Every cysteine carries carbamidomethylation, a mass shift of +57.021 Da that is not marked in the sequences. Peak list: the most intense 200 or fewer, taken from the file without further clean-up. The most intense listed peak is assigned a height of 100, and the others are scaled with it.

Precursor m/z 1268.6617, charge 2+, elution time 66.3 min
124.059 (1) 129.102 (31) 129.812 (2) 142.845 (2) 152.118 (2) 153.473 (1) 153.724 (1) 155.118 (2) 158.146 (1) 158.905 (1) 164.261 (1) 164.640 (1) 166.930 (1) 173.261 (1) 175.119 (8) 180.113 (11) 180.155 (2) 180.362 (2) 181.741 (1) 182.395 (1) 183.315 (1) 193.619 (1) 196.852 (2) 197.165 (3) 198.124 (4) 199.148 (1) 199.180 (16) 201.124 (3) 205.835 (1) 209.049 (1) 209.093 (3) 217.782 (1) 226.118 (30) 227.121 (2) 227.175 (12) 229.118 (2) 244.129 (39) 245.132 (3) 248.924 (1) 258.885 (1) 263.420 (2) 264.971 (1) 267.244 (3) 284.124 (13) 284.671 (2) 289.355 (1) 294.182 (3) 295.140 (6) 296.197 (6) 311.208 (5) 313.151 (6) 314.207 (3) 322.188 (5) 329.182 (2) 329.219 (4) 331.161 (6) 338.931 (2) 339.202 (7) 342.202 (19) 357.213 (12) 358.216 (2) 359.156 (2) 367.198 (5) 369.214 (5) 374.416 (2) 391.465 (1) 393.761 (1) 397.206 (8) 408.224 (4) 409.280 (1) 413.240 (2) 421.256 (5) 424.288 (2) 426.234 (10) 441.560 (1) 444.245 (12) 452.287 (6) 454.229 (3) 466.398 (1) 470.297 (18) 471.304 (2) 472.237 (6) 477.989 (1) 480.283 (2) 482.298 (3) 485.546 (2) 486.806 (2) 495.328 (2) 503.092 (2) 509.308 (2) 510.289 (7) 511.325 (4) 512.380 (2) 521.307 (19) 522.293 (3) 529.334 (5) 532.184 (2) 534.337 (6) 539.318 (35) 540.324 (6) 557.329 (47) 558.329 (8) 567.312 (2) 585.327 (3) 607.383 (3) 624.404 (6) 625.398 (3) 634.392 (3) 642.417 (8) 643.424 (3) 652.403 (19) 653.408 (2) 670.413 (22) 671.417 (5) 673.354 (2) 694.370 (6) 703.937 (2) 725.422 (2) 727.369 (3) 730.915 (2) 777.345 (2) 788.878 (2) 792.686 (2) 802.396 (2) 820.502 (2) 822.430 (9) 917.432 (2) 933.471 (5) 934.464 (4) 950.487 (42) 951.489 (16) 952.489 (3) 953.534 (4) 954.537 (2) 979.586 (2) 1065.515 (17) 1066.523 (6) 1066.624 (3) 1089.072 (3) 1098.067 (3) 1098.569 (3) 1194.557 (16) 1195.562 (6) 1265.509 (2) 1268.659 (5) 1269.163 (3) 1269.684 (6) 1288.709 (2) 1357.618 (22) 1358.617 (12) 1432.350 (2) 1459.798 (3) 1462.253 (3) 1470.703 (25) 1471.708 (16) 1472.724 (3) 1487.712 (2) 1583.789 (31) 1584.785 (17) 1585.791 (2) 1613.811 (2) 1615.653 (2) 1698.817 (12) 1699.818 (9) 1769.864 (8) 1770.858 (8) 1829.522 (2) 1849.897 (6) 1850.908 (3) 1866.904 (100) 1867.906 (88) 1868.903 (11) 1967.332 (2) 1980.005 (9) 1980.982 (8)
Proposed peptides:
  ILDKSLPADILYEDQQCLVFR, 0.99
Modifications: only the fixed ones
Monoisotopic mass: 2535.3043 Da
Share of listed intensity explained: 73%
Bond coverage: 19 of 20
Neutral mass: 2535.309 Da
Fragment assignments: y1 (175.119), y2 (322.188), y3 (421.256), y4 (534.337), y5 (694.370), y6 (822.430), y7 (950.487), y8 (1065.515), y9 (1194.557), y10 (1357.618), y11 (1470.703), y12 (1583.789), y13 (1698.817), y14 (1769.864), y15 (1866.904), y16 (1980.005), y18(2+) (1098.067), b2 (227.175), b3 (342.202), b4 (470.297), b5 (557.329), b6 (670.413), b9 (953.534), b10 (1066.624), b4-18 (452.287), b5-18 (539.318), b6-18 (652.403), a2 (199.180), a3 (314.207), a5 (529.334), a6 (642.417), p(2+) (1268.659), internal SL (201.124), internal LD (229.118), internal DK (244.129), internal PAD (284.124), internal KSL-18 (311.208), internal DKS-18 (313.151), internal KSL (329.219), internal DKS (331.161), internal LDK (357.213), internal SLPA (369.214), internal LPAD (397.206), internal ADIL (413.240), internal LDKS (444.245), internal PADIL (510.289), internal DQQC (532.184), internal PADILY (673.354), internal DK M+1 (245.132), internal LDK M+1 (358.216), b4 M+1 (471.304), b5-18 M+1 (540.324), b5 M+1 (558.329), a6 M+1 (643.424), b6-18 M+1 (653.408), b6 M+1 (671.417), y7 M+1 (951.489), y7 M+2 (952.489), b9 M+1 (954.537), y8 M+1 (1066.523), y18(2+) M+1 (1098.569), y9 M+1 (1195.562), p(2+) M+1 (1269.163), y10 M+1 (1358.617), y11 M+1 (1471.708), y11 M+2 (1472.724), y12 M+1 (1584.785), y12 M+2 (1585.791), y13 M+1 (1699.818), y14 M+1 (1770.858), y15 M+1 (1867.906), y15 M+2 (1868.903)

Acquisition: This sample is of Homo sapiens origin. Recorded for this sample: clinical group: histologically normal; time: fetal; material: ovary; extract: basic reversed-phase peptide fractionation; method: basic reversed-phase fractionation, LTQ Orbitrap Elite; fraction: 15. Proteins were subjected to digestion with trypsin. Note that fragmentation was by HCD.